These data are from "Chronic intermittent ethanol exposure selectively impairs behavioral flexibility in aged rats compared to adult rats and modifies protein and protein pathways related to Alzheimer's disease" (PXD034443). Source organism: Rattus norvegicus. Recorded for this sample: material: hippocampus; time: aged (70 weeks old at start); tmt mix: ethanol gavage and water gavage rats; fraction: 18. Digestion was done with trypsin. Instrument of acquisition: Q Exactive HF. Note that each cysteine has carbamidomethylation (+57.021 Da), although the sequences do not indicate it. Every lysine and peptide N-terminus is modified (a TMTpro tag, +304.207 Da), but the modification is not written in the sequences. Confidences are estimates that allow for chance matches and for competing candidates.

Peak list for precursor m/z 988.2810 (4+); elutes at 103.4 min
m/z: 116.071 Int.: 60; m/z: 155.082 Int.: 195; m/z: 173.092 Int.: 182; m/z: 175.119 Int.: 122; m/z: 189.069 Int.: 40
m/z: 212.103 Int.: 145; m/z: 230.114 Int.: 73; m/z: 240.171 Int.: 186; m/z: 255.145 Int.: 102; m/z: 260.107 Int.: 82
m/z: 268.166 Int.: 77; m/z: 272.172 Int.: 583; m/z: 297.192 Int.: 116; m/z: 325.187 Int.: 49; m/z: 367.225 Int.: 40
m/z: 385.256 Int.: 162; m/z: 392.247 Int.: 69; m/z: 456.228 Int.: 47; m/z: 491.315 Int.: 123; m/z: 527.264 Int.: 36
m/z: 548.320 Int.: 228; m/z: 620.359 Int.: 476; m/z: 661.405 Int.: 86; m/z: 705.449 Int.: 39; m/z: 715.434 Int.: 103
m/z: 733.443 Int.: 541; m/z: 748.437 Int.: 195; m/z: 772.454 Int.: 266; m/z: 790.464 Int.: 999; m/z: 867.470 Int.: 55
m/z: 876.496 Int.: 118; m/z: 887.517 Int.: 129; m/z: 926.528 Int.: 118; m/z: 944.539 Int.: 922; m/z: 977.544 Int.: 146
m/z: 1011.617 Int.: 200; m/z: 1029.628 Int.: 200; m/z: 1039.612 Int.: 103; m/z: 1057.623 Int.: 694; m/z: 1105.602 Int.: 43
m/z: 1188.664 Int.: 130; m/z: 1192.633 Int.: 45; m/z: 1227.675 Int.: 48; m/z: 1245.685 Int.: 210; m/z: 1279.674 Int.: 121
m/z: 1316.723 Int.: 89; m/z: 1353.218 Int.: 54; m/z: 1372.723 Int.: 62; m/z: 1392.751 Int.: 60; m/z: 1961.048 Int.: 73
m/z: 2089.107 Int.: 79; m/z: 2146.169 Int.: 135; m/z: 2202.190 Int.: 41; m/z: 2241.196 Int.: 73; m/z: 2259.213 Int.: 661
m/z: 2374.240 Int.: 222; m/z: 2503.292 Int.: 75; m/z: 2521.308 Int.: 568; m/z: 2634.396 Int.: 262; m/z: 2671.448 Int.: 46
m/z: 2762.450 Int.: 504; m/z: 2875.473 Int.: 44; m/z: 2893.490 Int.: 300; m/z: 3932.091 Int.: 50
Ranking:
1. SVELGPGIMGAIFDGIQRPLSDISSQTQSIYIPR	99%
Modifications: only the fixed ones
Mass error: +0.1 ppm
Backbone bonds with an ion: 30 of 33
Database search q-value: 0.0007
From protein: V-type proton ATPase catalytic subunit A (Atp6v1a, A0A1W2Q641)
Protein positions: 133-166
Stretches of unproven order: P19-D22
Marked peaks:
- int. GP, 155.08
- y1, 175.12
- int. MG, 189.07
- int. GPG, 212.10
- int. QT, 230.11
- y2-NH3, 255.15
- int. MGA, 260.11
- int. LGP, 268.17
- y2, 272.17
- int. LGPG, 325.19
- y3, 385.26
- b1, 392.25
- int. PGIMG, 456.23
- b2, 491.32
- int. PGIMGA, 527.26
- y4, 548.32
- b3, 620.36
- y5, 661.41
- a4, 705.45
- b4-H2O, 715.43
- b4, 733.44
- y6, 748.44
- b5-H2O, 772.45
- b5, 790.46
- y7, 876.50
- b6, 887.52
- b7-H2O, 926.53
- b7, 944.54
- y8, 977.54
- a8, 1029.63
- b8-H2O, 1039.61
- b8, 1057.62
- y9, 1105.60
- b9, 1188.66
- y10, 1192.63
- b10-H2O, 1227.68
- b10, 1245.69
- y11, 1279.67
- b11, 1316.72
- y24 2+, 1353.22
- y25-H2O 2+, 1372.72
- y12, 1392.75
- y17, 1961.05
- y18, 2089.11
- b18, 2146.17
- y19, 2202.19
- y20-H2O, 2241.20
- y20, 2259.21
- y21, 2374.24
- y22-H2O, 2503.29
- y22, 2521.31
- y23, 2634.40
- b23, 2671.45
- y25, 2762.45
- y26-H2O, 2875.47
- y26, 2893.49